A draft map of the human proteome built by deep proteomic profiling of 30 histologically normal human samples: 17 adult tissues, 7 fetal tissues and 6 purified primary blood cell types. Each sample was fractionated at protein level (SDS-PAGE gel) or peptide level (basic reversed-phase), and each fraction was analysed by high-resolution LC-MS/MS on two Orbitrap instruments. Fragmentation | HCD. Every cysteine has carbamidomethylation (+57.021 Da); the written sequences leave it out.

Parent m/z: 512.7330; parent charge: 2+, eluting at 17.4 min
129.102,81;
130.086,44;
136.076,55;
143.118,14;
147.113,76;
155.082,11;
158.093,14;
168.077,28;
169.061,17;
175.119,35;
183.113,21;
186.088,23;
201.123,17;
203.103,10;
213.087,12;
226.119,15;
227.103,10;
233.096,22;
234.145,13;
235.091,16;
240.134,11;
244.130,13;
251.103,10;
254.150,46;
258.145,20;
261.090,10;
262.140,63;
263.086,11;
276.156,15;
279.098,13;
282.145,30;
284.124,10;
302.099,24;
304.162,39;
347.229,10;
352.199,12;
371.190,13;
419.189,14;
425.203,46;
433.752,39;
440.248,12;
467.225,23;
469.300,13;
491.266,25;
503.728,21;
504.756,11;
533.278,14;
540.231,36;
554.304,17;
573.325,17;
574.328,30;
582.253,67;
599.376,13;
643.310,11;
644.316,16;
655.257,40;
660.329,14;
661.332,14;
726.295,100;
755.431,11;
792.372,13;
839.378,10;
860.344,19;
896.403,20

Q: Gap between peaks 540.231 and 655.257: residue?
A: The separation is 115.026, consistent with aspartate (D) at residue mass 115.027.

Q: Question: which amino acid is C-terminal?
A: Lysine, symbol K.

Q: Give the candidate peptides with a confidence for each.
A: {"QGIADDYDK": "very strong, 99%"}

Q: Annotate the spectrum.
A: y6 at 726.295; y1-H2O at 129.102; y1 at 147.113; b6-H2O at 582.253; y2 at 262.140; immonium Y at 136.076; y3 at 425.203; y1-NH3 at 130.086; y5 at 655.257; y4 at 540.231; b3-NH3 at 282.145; b2-H2O at 168.077; ADD internal at 302.099; b5-H2O at 467.225; b2 at 186.088; precursor-H2O 2+ at 503.728; y8 at 896.403; b8-H2O at 860.344; b2-NH3 at 169.061; a2 at 158.093; DY internal at 279.098; y2-H2O at 244.130; b4-H2O at 352.199; y7 at 839.378; DY-CO internal at 251.103

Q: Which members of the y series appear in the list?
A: y1, y2, y3, y4, y5, y6, y7 and y8.

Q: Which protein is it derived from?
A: Eukaryotic translation initiation factor 1b (EIF1B, O60739), residues 48 to 56 (shared; other genes: 1).